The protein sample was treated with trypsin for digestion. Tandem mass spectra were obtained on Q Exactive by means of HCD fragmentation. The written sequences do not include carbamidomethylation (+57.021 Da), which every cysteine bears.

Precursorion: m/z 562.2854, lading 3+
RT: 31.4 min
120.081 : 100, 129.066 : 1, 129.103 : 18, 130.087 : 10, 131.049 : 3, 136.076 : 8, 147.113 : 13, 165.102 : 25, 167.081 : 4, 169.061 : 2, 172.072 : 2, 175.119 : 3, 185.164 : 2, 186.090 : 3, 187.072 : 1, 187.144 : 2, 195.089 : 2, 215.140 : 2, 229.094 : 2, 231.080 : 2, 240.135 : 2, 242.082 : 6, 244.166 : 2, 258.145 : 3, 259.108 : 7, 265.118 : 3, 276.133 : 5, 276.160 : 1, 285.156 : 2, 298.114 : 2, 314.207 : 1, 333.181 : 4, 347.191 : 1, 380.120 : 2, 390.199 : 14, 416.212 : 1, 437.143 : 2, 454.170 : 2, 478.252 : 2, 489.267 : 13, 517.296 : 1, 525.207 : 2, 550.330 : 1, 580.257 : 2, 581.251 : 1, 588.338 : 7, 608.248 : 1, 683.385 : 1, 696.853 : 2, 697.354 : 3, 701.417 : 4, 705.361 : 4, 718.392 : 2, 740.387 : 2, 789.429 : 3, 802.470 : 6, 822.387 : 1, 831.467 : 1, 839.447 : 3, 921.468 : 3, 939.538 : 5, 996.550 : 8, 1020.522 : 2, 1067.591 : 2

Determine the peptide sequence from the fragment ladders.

The neutral mass is 1683.834 Da for the 3+ precursor at m/z 562.2854.

The y-ion series, read from the C-terminus, with a start of 19.018 (water plus a proton):
y1 147.113: +128.095 = K
y2 276.160: +129.047 = E
y3 333.181: +57.021 = G
y4 390.199: +57.018 = G
y5 489.267: +99.068 = V
y6 588.338: +99.071 = V
y7 701.417: +113.079 = L/I
y8 802.470: +101.053 = T
y9 939.538: +137.068 = H
y10 996.550: +57.012 = G
y11 1067.591: +71.041 = A
The last y ion falls 617.25 short of MH+, which corresponds to an unassigned stretch

So far the sequence reads [617.25 Da]AGHTLVVGGEK, with masses in place of the unread parts. Read L as L or I.

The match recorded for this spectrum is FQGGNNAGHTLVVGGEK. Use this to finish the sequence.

FQGGNN weighs 617.256, for the gap of 617.25.
Its calculated mass is 1683.833 Da, and the precursor gives 1683.834.

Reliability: 0.99
Peak annotations:
mz,ion
120.081,immonium F
129.066,int(AG)
129.103,y1-18
130.087,y1-17
147.113,y1
169.061,int(GE-18)
172.072,int(GN)
187.072,int(GE)
187.144,int(TL-28)
195.089,int(GH)
215.140,int(TL)
229.094,int(NN)
258.145,y2-18
259.108,b2-17
276.133,b2
276.160,y2
314.207,int(TLV)
333.181,y3
390.199,y4
489.267,y5
588.338,y6
696.853,y15-17^2+
697.354,y15-17^2+ isotope
701.417,y7
705.361,b15^2+
802.470,y8
939.538,y9
996.550,y10
1067.591,y11